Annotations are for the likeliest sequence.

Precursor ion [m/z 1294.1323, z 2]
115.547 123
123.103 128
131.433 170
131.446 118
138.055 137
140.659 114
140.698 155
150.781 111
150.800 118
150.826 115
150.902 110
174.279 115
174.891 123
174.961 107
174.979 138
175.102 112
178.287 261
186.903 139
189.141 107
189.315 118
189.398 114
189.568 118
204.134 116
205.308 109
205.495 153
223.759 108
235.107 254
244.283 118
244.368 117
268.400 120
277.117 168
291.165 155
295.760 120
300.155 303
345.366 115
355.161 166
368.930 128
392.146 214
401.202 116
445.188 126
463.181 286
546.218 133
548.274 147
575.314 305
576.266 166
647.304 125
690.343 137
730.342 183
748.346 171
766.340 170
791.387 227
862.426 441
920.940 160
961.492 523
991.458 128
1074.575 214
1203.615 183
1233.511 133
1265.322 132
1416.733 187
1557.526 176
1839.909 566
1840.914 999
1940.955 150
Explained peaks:
  204.13 y2+
  291.17 y3+
  575.31 y7+
  690.34 y8+
  791.39 y9+
  862.43 y10+
  961.49 y11+
  1074.58 y12+
  1203.62 y13+
  1416.73 y15+
  1839.91 y18+
  1940.96 y19+
  300.16 b3+
  576.27 b5+
  647.30 b6+
  748.35 b7+
  730.34 b7-H2O+
  548.27 a5+
  392.15 internal DFE
  463.18 internal DFEA
  766.34 internal PYYNVE
  1840.91 y18+ isotope
Peptide: ALDFEATPYYNVEIVATDGGGLSGK (99%)
Modifications: none
Matched intensity: 51%
Bonds covered: 14 of 24
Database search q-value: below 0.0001
Organism: Homo sapiens
Order taken from the database: A1-D3, F4-E5, P8-Y10, N11-V12, G19-L22, G24-K25

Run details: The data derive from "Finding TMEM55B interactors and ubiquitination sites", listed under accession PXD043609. The biological source of the sample is Homo sapiens. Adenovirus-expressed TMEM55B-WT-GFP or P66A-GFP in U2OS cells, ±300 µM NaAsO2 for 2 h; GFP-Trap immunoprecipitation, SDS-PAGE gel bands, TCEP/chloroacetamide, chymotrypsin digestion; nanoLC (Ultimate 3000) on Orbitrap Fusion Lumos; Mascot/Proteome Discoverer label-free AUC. Recorded for this sample: strain: U2OS; material: cells; genotype: overexpression of TMEM55B-GFP; extract: GFP immunoprecipitation, gel bands. Instrument: Orbitrap Fusion Lumos, HCD.